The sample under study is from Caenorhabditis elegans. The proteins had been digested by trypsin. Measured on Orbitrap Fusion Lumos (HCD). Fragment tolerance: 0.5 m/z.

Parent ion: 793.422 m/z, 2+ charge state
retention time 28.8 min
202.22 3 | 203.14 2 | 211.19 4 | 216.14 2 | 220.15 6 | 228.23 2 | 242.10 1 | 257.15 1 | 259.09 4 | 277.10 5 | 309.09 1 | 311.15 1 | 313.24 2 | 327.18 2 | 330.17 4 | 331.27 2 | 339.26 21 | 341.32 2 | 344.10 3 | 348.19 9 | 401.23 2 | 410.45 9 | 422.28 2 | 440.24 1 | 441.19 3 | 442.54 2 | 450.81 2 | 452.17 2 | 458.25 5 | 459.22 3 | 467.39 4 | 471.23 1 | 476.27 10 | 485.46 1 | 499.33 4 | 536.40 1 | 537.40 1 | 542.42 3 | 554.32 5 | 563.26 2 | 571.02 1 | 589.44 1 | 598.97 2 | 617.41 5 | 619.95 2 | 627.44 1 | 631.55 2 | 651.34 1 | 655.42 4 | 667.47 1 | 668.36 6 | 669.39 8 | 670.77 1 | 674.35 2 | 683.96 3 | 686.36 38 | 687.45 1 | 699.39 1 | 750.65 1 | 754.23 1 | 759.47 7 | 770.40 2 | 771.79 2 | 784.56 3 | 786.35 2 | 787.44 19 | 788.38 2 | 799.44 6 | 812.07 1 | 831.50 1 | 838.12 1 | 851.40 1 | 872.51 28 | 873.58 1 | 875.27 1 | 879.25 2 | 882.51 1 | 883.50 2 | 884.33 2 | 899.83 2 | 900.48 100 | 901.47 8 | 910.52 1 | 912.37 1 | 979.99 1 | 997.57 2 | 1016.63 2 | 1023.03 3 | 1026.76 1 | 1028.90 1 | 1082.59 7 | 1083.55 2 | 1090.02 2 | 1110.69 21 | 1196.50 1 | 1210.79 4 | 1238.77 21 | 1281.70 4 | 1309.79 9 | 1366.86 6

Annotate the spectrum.
| m/z | ion |
|---|---|
| 220.15 | y2+ +SN |
| 277.10 | y3+ +G |
| 348.19 | y4+ +A |
| 476.27 | y5+ +Q |
| 686.36 | y7+ +PI |
| 799.44 | y8+ +I |
| 617.41 | b5+ |
| 787.44 | b7+ +GI |
| 900.48 | b8+ +I |
| 1110.69 | b10+ +PI |
| 1238.77 | b11+ +Q |
| 1309.79 | b12+ +A |
| 655.42 | b12++ |
| 1366.86 | b13+ +G |
| 683.96 | b13++ |
| 202.22 | y2-H2O+ |
| 259.09 | y3-H2O+ |
| 330.17 | y4-H2O+ |
| 458.25 | y5-H2O+ |
| 668.36 | y7-H2O+ |
| 669.39 | y7-NH3+ |
| 770.40 | b7-NH3+ |
| 759.47 | a7+ |
| 872.51 | a8+ |
| 1210.79 | a11+ |
| 1281.70 | a12+ |
| 784.56 | precursor-H2O++ |
| 687.45 | y7+ isotope |
| 788.38 | b7+ isotope |
| 901.47 | b8+ isotope |

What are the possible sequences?
LMRSEGIIPIQAGSN (very high)